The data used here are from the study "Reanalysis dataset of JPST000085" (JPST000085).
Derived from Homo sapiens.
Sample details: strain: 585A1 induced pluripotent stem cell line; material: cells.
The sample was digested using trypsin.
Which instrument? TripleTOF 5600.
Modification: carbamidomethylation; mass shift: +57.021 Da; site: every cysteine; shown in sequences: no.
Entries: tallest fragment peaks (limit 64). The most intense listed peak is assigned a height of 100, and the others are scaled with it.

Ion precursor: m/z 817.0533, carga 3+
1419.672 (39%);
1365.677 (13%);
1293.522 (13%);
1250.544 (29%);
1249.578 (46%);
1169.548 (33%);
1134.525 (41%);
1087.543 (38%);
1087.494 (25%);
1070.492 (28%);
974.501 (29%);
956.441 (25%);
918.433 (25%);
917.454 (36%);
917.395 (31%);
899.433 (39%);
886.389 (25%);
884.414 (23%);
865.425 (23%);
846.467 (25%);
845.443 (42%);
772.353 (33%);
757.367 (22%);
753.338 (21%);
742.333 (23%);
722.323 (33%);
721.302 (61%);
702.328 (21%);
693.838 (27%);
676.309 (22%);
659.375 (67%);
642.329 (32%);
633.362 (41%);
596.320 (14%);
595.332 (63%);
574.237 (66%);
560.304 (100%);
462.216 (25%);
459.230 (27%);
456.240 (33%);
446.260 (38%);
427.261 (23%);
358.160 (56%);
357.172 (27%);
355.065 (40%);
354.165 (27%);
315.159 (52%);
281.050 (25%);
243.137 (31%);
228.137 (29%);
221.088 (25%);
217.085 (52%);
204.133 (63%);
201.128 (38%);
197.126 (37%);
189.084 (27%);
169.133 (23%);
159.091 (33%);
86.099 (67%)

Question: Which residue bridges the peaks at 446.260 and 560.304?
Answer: The spacing of 114.044 matches asparagine (N), whose residue mass is 114.043.

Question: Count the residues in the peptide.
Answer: The peptide is 21 residues long.

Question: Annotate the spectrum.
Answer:
* 86.099 = imm. L/I
* 159.091 = imm. W
* 189.084 = a2
* 204.133 = y2
* 217.085 = b2
* 358.160 = internal LED
* 446.260 = y4
* 560.304 = y5
* 574.237 = b5
* 659.375 = y6
* 721.302 = b6
* 845.443 = y7
* 974.501 = y8
* 1087.543 = b10
* 1134.525 = y9
* 1419.672 = y12

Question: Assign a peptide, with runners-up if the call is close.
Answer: SELEDFPVLGIDCEWVNLEGK
How sure: 99%
Other candidates: none

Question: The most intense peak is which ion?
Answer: At m/z 560.304: y5, corresponding to the last 5 residues (NLEGK), charge 1+.

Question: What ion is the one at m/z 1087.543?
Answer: m/z 1087.543, ion b10, the first 10 residues (SELEDFPVLG), charge 1+.